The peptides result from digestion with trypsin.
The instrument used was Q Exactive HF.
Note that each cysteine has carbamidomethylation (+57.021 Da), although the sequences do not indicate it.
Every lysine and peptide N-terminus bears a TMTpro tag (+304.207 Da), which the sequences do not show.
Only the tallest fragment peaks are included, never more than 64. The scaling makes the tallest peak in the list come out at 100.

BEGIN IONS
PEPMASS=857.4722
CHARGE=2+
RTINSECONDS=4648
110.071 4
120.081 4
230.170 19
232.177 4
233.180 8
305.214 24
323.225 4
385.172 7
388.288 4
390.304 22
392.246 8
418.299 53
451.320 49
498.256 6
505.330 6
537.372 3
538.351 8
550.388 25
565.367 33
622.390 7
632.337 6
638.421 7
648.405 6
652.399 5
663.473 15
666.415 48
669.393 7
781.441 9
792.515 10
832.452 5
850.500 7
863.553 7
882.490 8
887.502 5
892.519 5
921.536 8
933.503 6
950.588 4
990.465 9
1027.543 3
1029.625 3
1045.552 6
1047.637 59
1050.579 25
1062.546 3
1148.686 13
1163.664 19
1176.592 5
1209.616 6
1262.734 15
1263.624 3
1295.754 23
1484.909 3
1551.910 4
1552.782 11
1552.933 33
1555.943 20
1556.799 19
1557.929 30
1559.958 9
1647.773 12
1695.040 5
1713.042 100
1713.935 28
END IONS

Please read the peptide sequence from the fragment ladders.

The uncharged mass of the precursor at m/z 857.4722 (2+) is 1712.930 Da.

Take water plus a proton (19.018) as the start and read the y series from the C-terminus:
y1 451.320: +432.302 = K(+304.21)
y2 538.351: +87.031 = S
y3 669.393: +131.042 = M
y4 832.452: +163.059 = Y
y5 933.503: +101.051 = T
y6 1062.546: +129.043 = E
y7 1209.616: +147.070 = F
Difference between MH+ and the last y ion: 504.32 = a gap, perhaps L/I + S, or T + V, after taking off the terminal +304.21

Starting from a proton (1.007), the b series reads from the N-terminus:
b1 392.246: +391.239 = S with the terminal +304.21
b2 505.330: +113.084 = L/I
b3 652.399: +147.069 = F
b4 781.441: +129.042 = E
b5 882.490: +101.049 = T
b6 1045.552: +163.062 = Y
b7 1176.592: +131.040 = M
b8 1263.624: +87.032 = S
Beyond the last b ion, up to the whole peptide (MH+, less water): 432.30 = K(+304.21)

The peptide in the match is SIFETYMSK, at 1712.930 Da by calculation. The steps do not tell L from I, so the letters chosen there are not shown by the ladders.

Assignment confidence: near certain
What each peak is: 451.320 [y1], 538.351 [y2], 669.393 [y3], 832.452 [y4], 933.503 [y5], 1062.546 [y6], 1209.616 [y7], 392.246 [b1], 505.330 [b2], 652.399 [b3], 781.441 [b4], 882.490 [b5], 1045.552 [b6], 1176.592 [b7], 1263.624 [b8], 1027.543 [b6-H2O], 1713.935 [precursor], 120.081 [immonium F], 305.214 [whole tag]